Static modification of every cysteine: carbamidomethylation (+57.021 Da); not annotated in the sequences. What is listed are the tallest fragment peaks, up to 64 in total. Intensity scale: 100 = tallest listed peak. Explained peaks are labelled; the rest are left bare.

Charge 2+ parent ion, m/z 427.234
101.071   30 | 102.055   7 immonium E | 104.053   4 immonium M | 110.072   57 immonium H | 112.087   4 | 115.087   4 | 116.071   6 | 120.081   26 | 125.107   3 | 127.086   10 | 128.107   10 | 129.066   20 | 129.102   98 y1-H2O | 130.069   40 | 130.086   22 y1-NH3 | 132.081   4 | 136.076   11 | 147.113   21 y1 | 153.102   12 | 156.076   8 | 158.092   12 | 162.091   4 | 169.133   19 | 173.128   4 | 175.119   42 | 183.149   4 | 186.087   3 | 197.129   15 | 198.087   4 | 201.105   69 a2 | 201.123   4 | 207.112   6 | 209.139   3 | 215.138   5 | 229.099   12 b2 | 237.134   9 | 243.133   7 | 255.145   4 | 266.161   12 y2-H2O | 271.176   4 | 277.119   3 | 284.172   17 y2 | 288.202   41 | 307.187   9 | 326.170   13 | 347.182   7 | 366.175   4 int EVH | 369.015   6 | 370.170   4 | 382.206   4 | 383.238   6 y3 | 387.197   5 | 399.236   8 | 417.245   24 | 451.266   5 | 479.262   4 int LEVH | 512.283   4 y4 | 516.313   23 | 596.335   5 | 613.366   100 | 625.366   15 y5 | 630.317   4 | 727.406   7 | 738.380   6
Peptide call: [Delta:H(2)C(2)]-AMLEVHK (confidence 0.70)

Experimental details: Species of origin: Homo sapiens. The digesting enzyme was trypsin. Setup: Q Exactive, HCD.